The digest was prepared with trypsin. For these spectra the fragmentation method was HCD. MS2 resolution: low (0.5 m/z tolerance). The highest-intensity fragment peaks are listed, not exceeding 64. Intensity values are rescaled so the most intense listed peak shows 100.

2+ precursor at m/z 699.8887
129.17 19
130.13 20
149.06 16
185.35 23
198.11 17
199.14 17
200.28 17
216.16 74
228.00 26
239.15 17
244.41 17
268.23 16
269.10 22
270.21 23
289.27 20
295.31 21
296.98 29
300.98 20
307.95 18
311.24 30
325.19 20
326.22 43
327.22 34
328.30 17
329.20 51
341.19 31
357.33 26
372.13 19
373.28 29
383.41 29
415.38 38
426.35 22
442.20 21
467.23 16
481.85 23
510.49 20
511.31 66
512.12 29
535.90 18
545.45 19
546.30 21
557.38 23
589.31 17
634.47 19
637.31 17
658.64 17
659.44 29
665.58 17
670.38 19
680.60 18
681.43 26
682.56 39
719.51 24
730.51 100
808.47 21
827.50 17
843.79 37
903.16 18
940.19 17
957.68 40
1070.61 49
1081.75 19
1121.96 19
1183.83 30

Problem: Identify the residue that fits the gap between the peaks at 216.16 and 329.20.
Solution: The two peaks differ by 113.04; this matches leucine or isoleucine (L/I), residue mass 113.08.

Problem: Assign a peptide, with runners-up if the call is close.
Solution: NTLLNLALQEGGR 99%

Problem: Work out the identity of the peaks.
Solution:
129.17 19 unknown
130.13 20 unknown
149.06 16 unknown
185.35 23 unknown
198.11 17 b2-H2O
199.14 17 b2-NH3
200.28 17 unknown
216.16 74 b2
228.00 26 unknown
239.15 17 unknown
244.41 17 unknown
268.23 16 unknown
269.10 22 unknown
270.21 23 unknown
289.27 20 y3
295.31 21 unknown
296.98 29 unknown
300.98 20 unknown
307.95 18 unknown
311.24 30 b3-H2O
325.19 20 unknown
326.22 43 unknown
327.22 34 unknown
328.30 17 unknown
329.20 51 b3
341.19 31 unknown
357.33 26 unknown
372.13 19 unknown
373.28 29 unknown
383.41 29 unknown
415.38 38 unknown
426.35 22 unknown
442.20 21 b4
467.23 16 unknown
481.85 23 unknown
510.49 20 unknown
511.31 66 unknown
512.12 29 unknown
535.90 18 y10++
545.45 19 unknown
546.30 21 y5
557.38 23 unknown
589.31 17 unknown
634.47 19 unknown
637.31 17 unknown
658.64 17 unknown
659.44 29 y6
665.58 17 unknown
670.38 19 unknown
680.60 18 unknown
681.43 26 unknown
682.56 39 unknown
719.51 24 unknown
730.51 100 y7
808.47 21 unknown
827.50 17 unknown
843.79 37 y8
903.16 18 unknown
940.19 17 unknown
957.68 40 y9
1070.61 49 y10
1081.75 19 unknown
1121.96 19 unknown
1183.83 30 y11

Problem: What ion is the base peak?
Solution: At m/z 730.51 the ion is y7, which denotes the last 7 residues (ALQEGGR), charge 1+.

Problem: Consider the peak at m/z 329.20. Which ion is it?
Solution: m/z 329.20 is labelled b3, which refers to the first 3 residues (NTL), charge 1+.

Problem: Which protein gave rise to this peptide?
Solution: Large ribosomal subunit protein uL10 (rplJ, Q9RSS9), residues 55 to 67.